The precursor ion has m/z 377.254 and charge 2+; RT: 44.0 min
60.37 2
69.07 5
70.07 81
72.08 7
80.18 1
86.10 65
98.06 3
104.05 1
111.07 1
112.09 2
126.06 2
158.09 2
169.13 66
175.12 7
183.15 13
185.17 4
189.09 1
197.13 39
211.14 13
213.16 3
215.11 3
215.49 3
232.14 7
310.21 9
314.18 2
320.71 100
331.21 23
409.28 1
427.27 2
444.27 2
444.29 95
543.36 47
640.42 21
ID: IPVLVGR (0.99)
Formula: C35H64N10O8 | Monoisotopic mass: 752.4909 Da
Ions assigned:
- 320.71: y6^2
- 444.29: y4
- 70.07: immonium P
- 169.13: internal-PV-CO
- 86.10: immonium L/I
- 543.36: y5
- 197.13: internal-PV
- 331.21: y3
- 640.42: y6
- 183.15: a2
- 211.14: b2
- 310.21: b3
- 232.14: y2
- 175.12: y1
- 72.08: immonium V
- 185.17: internal-VL-CO
- 213.16: internal-VL
- 215.11: y2-NH3
- 314.18: y3-NH3
- 158.09: y1-NH3
- 112.09: immonium R-NH3
- 427.27: y4-NH3
- 409.28: internal-PVLV

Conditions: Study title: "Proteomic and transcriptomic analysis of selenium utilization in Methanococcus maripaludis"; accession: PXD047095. The sample was taken from Methanococcus maripaludis. Conditions of this sample: strain: JJ (DSM 2067); genome: CP026606; material: cells; medium: McSe medium. Digestion of the proteins employed trypsin. Precursors were fragmented using HCD; instrument: Q Exactive.